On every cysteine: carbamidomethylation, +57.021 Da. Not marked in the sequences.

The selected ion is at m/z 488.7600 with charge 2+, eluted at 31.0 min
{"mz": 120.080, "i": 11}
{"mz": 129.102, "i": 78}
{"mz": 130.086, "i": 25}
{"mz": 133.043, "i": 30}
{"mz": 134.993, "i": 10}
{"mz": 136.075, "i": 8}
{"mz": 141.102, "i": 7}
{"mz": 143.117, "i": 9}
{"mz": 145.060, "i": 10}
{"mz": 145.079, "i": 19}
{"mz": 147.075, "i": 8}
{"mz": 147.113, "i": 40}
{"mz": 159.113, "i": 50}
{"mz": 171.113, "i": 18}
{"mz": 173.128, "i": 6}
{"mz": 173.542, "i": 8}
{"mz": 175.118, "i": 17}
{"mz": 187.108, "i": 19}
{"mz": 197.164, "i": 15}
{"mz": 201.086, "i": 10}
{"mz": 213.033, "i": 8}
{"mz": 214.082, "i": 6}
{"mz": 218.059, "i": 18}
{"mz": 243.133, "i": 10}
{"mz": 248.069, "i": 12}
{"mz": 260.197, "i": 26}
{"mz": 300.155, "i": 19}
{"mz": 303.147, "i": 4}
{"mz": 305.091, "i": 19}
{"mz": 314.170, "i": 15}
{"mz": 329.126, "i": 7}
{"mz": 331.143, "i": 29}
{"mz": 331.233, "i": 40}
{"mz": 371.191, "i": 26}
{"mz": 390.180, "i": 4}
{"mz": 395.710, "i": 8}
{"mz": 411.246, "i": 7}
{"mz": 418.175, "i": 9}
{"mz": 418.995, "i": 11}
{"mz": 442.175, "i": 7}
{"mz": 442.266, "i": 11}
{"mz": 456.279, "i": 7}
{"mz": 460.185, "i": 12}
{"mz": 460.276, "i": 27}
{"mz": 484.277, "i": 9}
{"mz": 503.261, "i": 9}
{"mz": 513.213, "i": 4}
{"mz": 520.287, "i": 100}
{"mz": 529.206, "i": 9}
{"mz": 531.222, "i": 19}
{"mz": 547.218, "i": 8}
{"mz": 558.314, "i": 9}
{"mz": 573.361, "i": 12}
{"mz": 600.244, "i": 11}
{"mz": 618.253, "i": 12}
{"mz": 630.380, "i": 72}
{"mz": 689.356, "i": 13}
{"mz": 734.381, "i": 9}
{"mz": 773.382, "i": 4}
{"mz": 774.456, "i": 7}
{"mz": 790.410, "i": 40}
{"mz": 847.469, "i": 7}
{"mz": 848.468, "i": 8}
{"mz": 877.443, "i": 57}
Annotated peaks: 129.10 = y1-H2O; 130.09 = y1-NH3; 133.04 = imm(C(cam)); 147.11 = y1; 159.11 = a2; 187.11 = b2; 260.20 = y2; 300.16 = internal-GLE; 305.09 = internal-SCG; 314.17 = internal-LEA; 329.13 = b3-H2O; 331.14 = internal-CGL; 331.23 = y3; 371.19 = internal-GLEA; 395.71 = y7 2+; 418.18 = internal-SCGL; 442.27 = y4-H2O; 460.19 = internal-CGLE; 460.28 = y4; 573.36 = y5; 630.38 = y6; 773.38 = y7-NH3; 790.41 = y7; 877.44 = y8
Plausible peptides: {"VSCGLEALK": 0.99}
Calculated monoisotopic mass: 975.5059 Da
Precursor error: -0.5 ppm
Bonds covered: 8 of 8

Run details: The proteins were cleaved with trypsin. Instrument = Orbitrap Fusion.